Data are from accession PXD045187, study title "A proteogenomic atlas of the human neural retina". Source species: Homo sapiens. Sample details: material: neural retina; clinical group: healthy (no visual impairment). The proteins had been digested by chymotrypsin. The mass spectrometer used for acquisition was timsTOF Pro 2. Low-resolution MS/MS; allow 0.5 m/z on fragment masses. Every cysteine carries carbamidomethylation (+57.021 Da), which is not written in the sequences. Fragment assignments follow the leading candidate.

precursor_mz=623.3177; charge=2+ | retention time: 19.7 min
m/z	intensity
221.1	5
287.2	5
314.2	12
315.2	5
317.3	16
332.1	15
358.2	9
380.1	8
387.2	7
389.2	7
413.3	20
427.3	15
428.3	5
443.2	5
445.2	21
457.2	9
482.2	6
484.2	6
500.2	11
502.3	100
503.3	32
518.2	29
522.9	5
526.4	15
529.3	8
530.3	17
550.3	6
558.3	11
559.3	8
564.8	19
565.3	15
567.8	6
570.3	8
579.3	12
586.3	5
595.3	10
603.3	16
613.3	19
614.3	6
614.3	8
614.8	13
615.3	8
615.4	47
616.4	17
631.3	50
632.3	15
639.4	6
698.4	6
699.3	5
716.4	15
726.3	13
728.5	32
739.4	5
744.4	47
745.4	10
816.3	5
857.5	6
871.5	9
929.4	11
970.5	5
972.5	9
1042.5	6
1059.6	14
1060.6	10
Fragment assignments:
317.3 y3
445.2 y4
502.3 y5
615.4 y6
728.5 y7
857.5 y8
972.5 y9
1059.6 y10
530.3 y10 2+
389.2 b4
518.2 b5
631.3 b6
744.4 b7
929.4 b9
529.3 b10 2+
427.3 y4-H2O
484.2 y5-H2O
1042.5 y10-NH3
500.2 b5-H2O
613.3 b6-H2O
726.3 b7-H2O
603.3 a6
716.4 a7
503.3 y5 13C
614.3 b6-H2O 13C
616.4 y6 13C
632.3 b6 13C
745.4 b7 13C
1060.6 y10 13C
Peptide candidates:
* GESDELIGQKVA | 99%
Monoisotopic mass: 1244.6248 Da
Precursor mass error: -3.2 ppm
Share of listed intensity explained: 67%
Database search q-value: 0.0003
From protein: Triosephosphate isomerase (TPI1, P60174)
Protein positions: 104-115
Organism: Homo sapiens